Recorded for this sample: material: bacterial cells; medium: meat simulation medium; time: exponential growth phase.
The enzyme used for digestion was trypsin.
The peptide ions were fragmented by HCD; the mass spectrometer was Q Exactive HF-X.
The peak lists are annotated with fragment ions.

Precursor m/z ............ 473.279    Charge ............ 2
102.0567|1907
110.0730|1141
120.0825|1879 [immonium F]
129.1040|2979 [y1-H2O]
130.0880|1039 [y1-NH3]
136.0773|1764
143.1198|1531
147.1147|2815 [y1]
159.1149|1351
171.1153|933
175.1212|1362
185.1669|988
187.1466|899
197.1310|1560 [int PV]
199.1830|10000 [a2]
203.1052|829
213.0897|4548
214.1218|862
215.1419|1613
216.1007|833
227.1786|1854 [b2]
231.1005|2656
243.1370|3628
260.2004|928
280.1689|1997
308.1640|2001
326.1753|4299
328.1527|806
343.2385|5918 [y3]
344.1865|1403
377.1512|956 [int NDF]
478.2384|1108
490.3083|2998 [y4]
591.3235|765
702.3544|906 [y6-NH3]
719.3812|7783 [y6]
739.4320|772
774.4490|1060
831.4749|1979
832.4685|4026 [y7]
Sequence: IINDFPVK
Chance of being right: 0.99
PTMs: none
Molecular formula: C45H72N10O12
Cleavages seen: 5 of 7
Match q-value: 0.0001
Observed mass: 944.543 Da
Stretches of unproven order: N3-D4, P6-V7